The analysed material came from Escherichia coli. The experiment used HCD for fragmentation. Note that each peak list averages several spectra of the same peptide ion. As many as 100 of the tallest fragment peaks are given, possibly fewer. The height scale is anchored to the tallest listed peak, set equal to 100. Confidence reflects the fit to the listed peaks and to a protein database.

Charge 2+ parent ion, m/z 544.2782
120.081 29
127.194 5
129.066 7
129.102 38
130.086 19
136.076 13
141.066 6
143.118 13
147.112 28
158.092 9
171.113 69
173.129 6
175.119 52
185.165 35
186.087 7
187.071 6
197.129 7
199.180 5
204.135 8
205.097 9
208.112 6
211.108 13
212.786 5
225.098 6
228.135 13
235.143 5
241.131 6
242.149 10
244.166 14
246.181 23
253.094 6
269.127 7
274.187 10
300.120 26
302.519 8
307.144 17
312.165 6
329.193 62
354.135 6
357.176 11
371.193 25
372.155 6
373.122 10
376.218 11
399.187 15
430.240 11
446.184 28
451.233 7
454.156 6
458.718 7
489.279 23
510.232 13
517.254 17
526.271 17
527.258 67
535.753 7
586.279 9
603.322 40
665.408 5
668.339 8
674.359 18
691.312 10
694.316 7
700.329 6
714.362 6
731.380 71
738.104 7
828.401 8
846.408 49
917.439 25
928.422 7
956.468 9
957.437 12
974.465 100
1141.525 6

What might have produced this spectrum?
IGADGANSQVR
Est. probability: 99%

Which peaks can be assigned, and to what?
175.12 = y1, 274.19 = y2, 489.28 = y4, 603.32 = y5, 674.36 = y6, 731.38 = y7, 846.41 = y8, 917.44 = y9, 974.47 = y10, 171.11 = b2, 242.15 = b3, 357.18 = b4, 158.09 = y1-NH3, 828.40 = y8-H2O, 957.44 = y10-NH3, 143.12 = a2, 129.07 = int. GA, 186.09 = int. AN, 187.07 = int. AD, 228.14 = int. QV

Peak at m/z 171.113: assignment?
Peak m/z 171.113 -> b2: the first 2 residues (IG), charge 1+.